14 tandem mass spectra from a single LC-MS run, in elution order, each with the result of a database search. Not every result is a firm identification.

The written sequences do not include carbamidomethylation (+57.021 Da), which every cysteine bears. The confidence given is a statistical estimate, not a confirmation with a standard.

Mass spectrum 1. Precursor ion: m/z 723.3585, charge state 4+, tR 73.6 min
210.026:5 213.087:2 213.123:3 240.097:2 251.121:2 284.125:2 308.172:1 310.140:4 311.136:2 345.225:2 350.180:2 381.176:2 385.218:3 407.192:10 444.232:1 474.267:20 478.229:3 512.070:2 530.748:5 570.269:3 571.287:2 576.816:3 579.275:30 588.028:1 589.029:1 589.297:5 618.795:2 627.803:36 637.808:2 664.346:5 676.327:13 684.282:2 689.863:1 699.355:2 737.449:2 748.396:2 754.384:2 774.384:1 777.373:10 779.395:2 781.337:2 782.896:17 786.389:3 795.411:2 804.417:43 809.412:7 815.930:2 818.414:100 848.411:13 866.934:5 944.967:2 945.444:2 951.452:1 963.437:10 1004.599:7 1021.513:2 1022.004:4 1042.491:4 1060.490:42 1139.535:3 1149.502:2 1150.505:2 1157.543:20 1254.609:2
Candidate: RQSAQGASPLRPEEGAPPPDATSDERGL isolated at M+1, 99%
Theoretical neutral mass: 2888.4013 Da
Bonds covered: 16 of 27
Order taken from the database: R1-A7, P9-R11, P12-E13, R26-L28
Ion assignments: 818.414 b16++; 1060.490 y10; 627.803 y12++; 579.275 y11++; 1157.543 y11; 474.267 y4; 782.896 b15++; 676.327 y6; 848.411 y8; 963.437 y9; 407.192 internal PPPD; 777.373 y7; 809.412 b16-H2O++; 866.934 b17++; 530.748 y10++; 589.297 y5; 310.140 internal PPD; 570.269 y11-H2O++; 786.389 b8; 1139.535 y11-H2O; 478.229 internal PPPDA; 576.816 b11++; 618.795 y12-H2O++; 345.225 y3; 381.176 internal PPDA; 699.355 b7; 754.384 b14++; 1021.513 b20++; 350.180 b7++; 213.087 internal PD; 284.125 internal PDA; 689.863 b13++; 774.384 b15-NH3++

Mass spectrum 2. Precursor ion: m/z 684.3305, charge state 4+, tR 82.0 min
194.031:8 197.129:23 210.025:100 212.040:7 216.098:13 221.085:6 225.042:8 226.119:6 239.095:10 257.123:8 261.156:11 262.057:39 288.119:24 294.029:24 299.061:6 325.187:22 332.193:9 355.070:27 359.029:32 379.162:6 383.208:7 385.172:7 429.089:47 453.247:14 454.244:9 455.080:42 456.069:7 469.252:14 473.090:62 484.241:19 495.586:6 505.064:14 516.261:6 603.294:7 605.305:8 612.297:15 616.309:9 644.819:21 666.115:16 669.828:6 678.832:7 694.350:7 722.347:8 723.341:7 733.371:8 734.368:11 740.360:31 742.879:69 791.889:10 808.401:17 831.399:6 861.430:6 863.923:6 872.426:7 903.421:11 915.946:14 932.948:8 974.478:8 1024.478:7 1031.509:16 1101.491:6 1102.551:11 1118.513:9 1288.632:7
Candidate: TGEPVQQYSQMPVWAGPHRDHANK isolated at M+1, 99%
Theoretical neutral mass: 2732.2878 Da
Bonds covered: 16 of 23
Order taken from the database: T1-E3, G16-D20, N23-K24
Ion assignments: 742.879 y13++; 740.360 b7; 288.119 b3; 325.187 internal PVQ; 644.819 y11++; 484.241 b5; 808.401 y14++; 1031.509 y9; 612.297 b6; 915.946 y16++; 469.252 y4; 453.247 internal PVQQ; 1102.551 y10; 903.421 b8; 734.368 y13-NH3++; 261.156 y2; 1118.513 b10; 616.309 internal PVQQY; 454.244 internal PVWA; 332.193 y3; 722.347 b7-H2O; 383.208 internal PVW; 694.350 y12++; 1288.632 y11; 872.426 y15++; 385.172 b4; 226.119 internal AGP; 1101.491 b10-NH3; 495.586 y13+++; 863.923 y15-NH3++; 379.162 internal QYS; 516.261 y9++

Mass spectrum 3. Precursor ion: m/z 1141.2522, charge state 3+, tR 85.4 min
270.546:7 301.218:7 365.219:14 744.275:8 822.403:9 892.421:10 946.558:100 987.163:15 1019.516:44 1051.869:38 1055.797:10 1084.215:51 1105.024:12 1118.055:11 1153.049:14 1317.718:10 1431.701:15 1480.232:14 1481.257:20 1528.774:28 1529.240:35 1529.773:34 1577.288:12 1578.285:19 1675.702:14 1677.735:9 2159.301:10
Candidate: VAPPPPPMTAQVPEETYATRPEDPKVAHPAAR isolated at M+1, 60%; alternatively anything else, 40%
Ion assignments: 946.558 y9; 1084.215 y30+++; 1528.774 y28++; 1431.701 y26++; 365.219 b4; 1480.232 y27++; 1577.288 y29++; 1118.055 y20++

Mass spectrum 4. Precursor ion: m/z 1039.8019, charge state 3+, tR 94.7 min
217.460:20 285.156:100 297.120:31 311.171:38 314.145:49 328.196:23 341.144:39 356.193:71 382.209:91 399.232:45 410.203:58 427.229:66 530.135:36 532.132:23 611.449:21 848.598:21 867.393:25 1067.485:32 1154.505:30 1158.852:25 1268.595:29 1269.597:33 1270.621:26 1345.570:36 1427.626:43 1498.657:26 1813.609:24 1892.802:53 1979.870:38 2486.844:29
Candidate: GLNAAPNEEGAISPCHACLSAESMQASTSR isolated at M+1, 90%
Theoretical neutral mass: 3115.3757 Da
Bonds covered: 9 of 29
Order taken from the database: G1-N3, P6-S13, P14-H16, C18-L19, A21-E22, S23-R30
Ion assignments: 285.156 b3; 356.193 b4; 427.229 b5; 410.203 b5-NH3; 1892.802 y17; 399.232 a5; 1427.626 y13; 341.144 internal PNE; 1345.570 y25++; 1067.485 y10; 1154.505 y11; 1498.657 y14; 867.393 y8; 328.196 a4

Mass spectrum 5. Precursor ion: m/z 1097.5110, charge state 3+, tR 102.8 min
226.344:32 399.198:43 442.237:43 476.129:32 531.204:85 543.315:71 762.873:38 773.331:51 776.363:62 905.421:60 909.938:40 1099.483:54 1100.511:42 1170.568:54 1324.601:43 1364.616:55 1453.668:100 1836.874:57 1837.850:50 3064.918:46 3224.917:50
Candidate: DGDTAALELQAHAASQADAPVSAGHEAAMQAER isolated at M+1, 60%; alternatively anything else, 40%
Ion assignments: 1453.668 y14; 531.204 b6; 776.363 y7; 905.421 y8; 1099.483 y10; 773.331 b8; 762.873 y15++

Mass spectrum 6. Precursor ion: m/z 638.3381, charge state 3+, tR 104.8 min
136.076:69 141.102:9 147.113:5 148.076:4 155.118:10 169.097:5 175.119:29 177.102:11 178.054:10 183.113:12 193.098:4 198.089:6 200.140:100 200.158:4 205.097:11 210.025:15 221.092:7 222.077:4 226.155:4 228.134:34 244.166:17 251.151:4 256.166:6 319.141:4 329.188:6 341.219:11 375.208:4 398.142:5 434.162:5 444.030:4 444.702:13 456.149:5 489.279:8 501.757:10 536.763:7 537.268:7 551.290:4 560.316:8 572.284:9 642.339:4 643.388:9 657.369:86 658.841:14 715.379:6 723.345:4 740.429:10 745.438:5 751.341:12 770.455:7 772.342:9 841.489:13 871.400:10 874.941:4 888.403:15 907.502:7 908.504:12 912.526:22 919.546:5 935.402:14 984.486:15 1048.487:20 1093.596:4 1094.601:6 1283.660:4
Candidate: FGNDPVVHIAALPASVQR with a sodium ion in place of a proton (+21.982 Da); the site is not settled, 90%
Ion assignments: 657.369 y6; 175.119 y1; 912.526 y9; 888.403 b8; 841.489 y8; 444.702 b8++; 751.341 b7; 205.097 b2; 177.102 a2; 572.284 b11++; 560.316 y5; 489.279 y4; 770.455 y7; 537.268 b10++ iso1; 536.763 b10++; 256.166 internal IAA; 329.188 y6++; 456.149 b4; 723.345 a7; 319.141 b3

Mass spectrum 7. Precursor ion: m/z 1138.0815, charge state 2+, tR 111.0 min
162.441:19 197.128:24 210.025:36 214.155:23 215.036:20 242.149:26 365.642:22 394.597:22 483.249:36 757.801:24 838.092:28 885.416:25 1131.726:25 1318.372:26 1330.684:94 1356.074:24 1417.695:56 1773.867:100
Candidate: QLTSAPTSASPSLLECNALGTR isolated at M+1, 60%; alternatively anything else, 40%
Ion assignments: 1773.867 y17; 1330.684 y12; 1417.695 y13; 483.249 b5-H2O; 242.149 b2; 214.155 a2

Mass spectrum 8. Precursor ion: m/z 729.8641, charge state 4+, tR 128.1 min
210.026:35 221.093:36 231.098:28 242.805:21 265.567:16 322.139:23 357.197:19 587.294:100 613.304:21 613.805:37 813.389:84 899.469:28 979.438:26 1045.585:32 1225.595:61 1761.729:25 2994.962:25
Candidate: GYTAEWRDLKNPMKPPAFPEPWER isolated at M+1, 90%
Theoretical neutral mass: 2914.4225 Da
Bonds covered: 6 of 23
Order taken from the database: G1-Y2, A4-D8, L9-K14, P15-F18, P19-E20, P21-R24
Ion assignments: 587.294 y4; 813.389 y6; 1225.595 y10; 613.805 y10++ iso1; 221.093 b2; 979.438 b8; 322.139 b3; 613.304 y10++; 357.197 internal PMK

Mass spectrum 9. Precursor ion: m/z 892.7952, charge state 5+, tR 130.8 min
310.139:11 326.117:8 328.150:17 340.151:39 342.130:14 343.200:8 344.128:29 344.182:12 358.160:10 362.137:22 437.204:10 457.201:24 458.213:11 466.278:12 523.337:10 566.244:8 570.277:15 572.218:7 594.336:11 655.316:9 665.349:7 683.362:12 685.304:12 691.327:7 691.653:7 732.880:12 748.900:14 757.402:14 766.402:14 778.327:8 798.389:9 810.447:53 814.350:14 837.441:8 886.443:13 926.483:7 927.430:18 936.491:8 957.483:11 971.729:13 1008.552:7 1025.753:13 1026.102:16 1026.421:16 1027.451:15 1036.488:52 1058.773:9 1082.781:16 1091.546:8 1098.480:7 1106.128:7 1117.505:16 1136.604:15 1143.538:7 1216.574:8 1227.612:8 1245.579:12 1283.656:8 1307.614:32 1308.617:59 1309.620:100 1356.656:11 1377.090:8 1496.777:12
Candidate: ELDPETELLTAAVYCSTCYNRDHDTQEQCAEYQYKR isolated at M+3, 75%; alternatively ELDPETELLTAAVYCSTCYN(deam)RDHDTQEQCAEYQYKR isolated at M+2, 10%; alternatively anything else, 15%
Ion assignments for the leading candidate: 340.151 b3-H2O; 927.430 b8; 328.150 internal PET; 1117.505 y8; 570.277 internal PETEL; 757.402 y5; 814.350 b7; 342.130 internal DPE; 886.443 y6; 1025.753 y23+++; 685.304 b6; 1245.579 y9; 466.278 y3; 683.362 internal PETELL; 344.182 internal TEL; 957.483 y7; 310.139 internal PET-H2O; 594.336 y4; 358.160 b3; 437.204 b4-H2O; 1058.773 y24+++; 343.200 internal TAAV; 1283.656 b12; 566.244 b5-H2O; 1106.128 y26+++

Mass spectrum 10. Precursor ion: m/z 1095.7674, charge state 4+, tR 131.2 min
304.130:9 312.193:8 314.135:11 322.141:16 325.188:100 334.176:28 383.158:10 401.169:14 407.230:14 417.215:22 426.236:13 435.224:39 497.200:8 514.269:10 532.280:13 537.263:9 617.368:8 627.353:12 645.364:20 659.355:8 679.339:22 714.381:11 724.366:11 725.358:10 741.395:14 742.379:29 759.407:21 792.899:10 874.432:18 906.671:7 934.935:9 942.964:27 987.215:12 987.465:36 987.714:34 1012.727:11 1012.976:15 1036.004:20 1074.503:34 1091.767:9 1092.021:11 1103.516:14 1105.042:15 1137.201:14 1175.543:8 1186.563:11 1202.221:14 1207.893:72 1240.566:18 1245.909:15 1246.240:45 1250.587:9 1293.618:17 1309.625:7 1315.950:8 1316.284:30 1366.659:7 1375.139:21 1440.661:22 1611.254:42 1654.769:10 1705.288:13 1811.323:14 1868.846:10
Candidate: LGYTPINPDTSPMLMYSQYHWHYNLPQGMERPSSVNR, 99%
Theoretical neutral mass: 4379.0351 Da
Bonds covered: 18 of 36
Order taken from the database: L1-Y3, P12-L14, S17-H20, N24-L25, P26-R31, P32-R37
Ion assignments: 325.188 internal PIN; 1207.893 y30+++; 1246.240 y31+++ iso1; 1611.254 y26++; 435.224 b4; 1074.503 y26+++; 1316.284 y33+++ iso1; 742.379 b7-NH3; 334.176 b3; 942.964 y16++; 417.215 b4-H2O; 679.339 y12++; 1440.661 y23++; 1375.139 y22++; 759.407 b7; 645.364 b6; 1036.004 y17++; 874.432 y15++; 1293.618 y21++; 322.141 internal GYT; 1245.909 y31+++; 1811.323 y30++; 1137.201 y28+++; 401.169 internal PDTS; 407.230 a4; 741.395 b7-H2O; 1103.516 y27+++; 532.280 b5; 1705.288 y28++; 426.236 internal TPIN; 627.353 b6-H2O; 314.135 internal PDT; 514.269 b5-H2O; 792.899 y14++; 1654.769 y27++; 304.130 internal GYT-H2O; 1175.543 y29+++; 1315.950 y33+++; 617.368 a6; 659.355 y6; 312.193 internal TPI

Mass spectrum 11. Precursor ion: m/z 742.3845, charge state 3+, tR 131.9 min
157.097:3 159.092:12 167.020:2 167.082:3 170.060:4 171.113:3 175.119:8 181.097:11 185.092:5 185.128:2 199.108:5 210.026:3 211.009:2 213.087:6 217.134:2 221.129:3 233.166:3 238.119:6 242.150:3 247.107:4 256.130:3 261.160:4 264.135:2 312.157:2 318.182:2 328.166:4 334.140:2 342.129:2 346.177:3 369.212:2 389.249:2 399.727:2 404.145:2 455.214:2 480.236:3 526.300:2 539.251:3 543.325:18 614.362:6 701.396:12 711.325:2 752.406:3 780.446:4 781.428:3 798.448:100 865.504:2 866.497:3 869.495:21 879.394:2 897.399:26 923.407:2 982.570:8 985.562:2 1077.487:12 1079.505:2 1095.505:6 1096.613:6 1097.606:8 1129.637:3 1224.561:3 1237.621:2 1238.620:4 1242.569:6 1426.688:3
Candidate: VGWHSSGWPTFLAPSAPSALR isolated at M+1, 99%
Theoretical neutral mass: 2223.1225 Da
Bonds covered: 11 of 20
Order taken from the database: V1-G2, W3-H4, S5-G7, P9-T10, L12-A13, P17-L20
Ion assignments: 798.448 y8; 897.399 b8; 543.325 y5; 1077.487 b10-H2O; 701.396 y7; 159.092 W immonium; 181.097 internal PT-H2O; 982.570 y10; 175.119 y1; 1095.505 b10; 1242.569 b11; 614.362 y6; 238.119 internal APS-H2O; 185.092 internal PS; 199.108 internal PT; 328.166 internal PTF-H2O; 261.160 internal FL; 346.177 internal PTF; 171.113 internal PT-CO; 233.166 internal FL-CO; 167.082 internal PS-H2O; 1129.637 y11; 157.097 b2; 1426.688 b13; 781.428 y8-NH3; 1224.561 b11-H2O; 480.236 b4; 539.251 b10-H2O++; 256.130 internal APS; 711.325 b7; 879.394 b8-H2O; 526.300 y5-NH3; 399.727 y8++; 185.128 internal LA; 369.212 internal LAPS

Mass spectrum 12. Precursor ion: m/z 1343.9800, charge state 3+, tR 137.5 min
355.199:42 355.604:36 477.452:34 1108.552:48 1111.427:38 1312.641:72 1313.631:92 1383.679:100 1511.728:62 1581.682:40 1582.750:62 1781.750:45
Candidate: ESEQSYGNWAGAGATQPEKLLDLAQAGFYQGTANMVPK isolated at M+2, 60%; alternatively anything else, 40%
Ion assignments: 1383.679 y13; 1312.641 y12; 1511.728 y14; 1108.552 y10; 355.199 internal PEK

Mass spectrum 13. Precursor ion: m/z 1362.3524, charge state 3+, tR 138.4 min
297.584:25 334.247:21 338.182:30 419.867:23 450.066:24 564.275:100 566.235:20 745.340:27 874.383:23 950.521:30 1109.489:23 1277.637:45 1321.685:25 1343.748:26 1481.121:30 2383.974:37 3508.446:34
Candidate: SEAEKAEELSGLLGCPISANQVLLAHSPMCLLVPEYR isolated at M+3, 45%; alternatively SEAEKAEELSGLLGCPISAN(deam)QVLLAHSPMCLLVPEYR isolated at M+2, 10%; alternatively anything else, 45%
Ion assignments for the leading candidate: 564.275 y4; 1277.637 y10; 338.182 y2; 745.340 b7; 874.383 b8

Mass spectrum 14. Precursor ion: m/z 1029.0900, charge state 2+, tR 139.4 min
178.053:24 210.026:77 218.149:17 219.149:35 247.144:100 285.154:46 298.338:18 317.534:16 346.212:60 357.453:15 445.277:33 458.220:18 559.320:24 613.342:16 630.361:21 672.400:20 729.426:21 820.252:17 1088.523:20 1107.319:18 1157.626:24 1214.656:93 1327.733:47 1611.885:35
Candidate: FVVVGQVLGGWEIINQVAK isolated at M+1, 99%
Theoretical neutral mass: 2055.1517 Da
Bonds covered: 11 of 18
Order taken from the database: F1-V2, G5-Q6, G10-I13, Q16-V17, A18-K19
Ion assignments: 247.144 b2; 1214.656 y11; 346.212 b3; 1327.733 y12; 285.154 internal VGQ; 219.149 a2; 1611.885 b15; 445.277 b4; 559.320 y5; 1157.626 y10; 729.426 b7; 630.361 b6; 672.400 y6; 218.149 y2; 613.342 b6-NH3

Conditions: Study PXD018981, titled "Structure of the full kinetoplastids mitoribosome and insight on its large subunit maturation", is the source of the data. The study covers Leishmania tarentolae and Trypanosoma cruzi cruzi. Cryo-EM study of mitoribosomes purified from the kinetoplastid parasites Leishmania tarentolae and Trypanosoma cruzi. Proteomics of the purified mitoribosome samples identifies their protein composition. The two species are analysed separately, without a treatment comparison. The proteins were cleaved with trypsin. Which instrument and fragmentation? Q Exactive and HCD.